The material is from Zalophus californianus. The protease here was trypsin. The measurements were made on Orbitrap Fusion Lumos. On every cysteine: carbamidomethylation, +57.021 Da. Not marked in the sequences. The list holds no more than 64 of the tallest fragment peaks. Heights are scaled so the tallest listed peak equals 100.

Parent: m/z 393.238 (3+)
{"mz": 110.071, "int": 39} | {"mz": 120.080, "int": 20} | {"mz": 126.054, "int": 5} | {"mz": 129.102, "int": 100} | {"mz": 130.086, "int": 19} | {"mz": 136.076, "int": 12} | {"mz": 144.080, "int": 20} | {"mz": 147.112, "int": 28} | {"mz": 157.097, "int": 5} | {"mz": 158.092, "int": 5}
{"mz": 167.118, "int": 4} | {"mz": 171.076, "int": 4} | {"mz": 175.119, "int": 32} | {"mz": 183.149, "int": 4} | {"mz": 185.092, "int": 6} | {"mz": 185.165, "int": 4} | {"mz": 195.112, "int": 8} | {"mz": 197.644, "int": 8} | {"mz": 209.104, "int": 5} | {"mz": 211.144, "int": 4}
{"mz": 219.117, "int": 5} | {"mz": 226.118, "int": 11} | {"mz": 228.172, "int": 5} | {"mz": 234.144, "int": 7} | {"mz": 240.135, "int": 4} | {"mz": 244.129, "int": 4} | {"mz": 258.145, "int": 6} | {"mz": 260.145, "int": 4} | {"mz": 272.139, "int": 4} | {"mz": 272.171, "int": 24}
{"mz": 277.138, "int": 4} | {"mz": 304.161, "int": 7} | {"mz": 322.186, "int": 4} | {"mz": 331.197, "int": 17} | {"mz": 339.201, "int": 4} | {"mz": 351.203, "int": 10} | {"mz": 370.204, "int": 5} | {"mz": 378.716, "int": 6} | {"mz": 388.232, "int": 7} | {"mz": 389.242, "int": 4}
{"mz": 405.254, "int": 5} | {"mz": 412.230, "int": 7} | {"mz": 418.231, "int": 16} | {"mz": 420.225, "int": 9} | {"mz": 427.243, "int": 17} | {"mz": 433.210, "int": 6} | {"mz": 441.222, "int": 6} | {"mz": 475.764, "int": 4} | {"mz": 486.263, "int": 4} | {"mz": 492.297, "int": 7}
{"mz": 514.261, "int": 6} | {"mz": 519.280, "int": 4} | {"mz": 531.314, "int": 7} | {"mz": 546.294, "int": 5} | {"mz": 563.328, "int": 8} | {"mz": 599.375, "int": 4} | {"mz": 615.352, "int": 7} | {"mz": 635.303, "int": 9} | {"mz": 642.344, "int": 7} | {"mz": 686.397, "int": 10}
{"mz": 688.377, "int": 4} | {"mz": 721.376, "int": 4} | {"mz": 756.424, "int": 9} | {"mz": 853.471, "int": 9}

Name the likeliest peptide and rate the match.
VKPPPQISPSK (0.99)

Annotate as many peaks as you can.
m/z 129.102: y1-H2O
m/z 130.086: y1-NH3
m/z 147.112: y1
m/z 157.097: y3-H2O^2+
m/z 211.144: b2-NH3
m/z 228.172: b2
m/z 234.144: y2
m/z 331.197: y3
m/z 339.201: internal PQI
m/z 370.204: y7-NH3^2+
m/z 378.716: y7^2+
m/z 405.254: b4-NH3
m/z 418.231: y4
m/z 420.225: internal PPPQ
m/z 427.243: y8^2+
m/z 475.764: y9^2+
m/z 531.314: y5
m/z 642.344: y6-NH3
m/z 756.424: y7
m/z 853.471: y8

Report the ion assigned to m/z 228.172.
The ion at m/z 228.172 is b2, corresponding to the first 2 residues (VK), charge 1+.

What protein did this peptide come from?
BCAS3 microtubule associated cell migration factor (BCAS3, A0A6J2FM26), residues 577 to 587.

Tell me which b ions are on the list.
b2.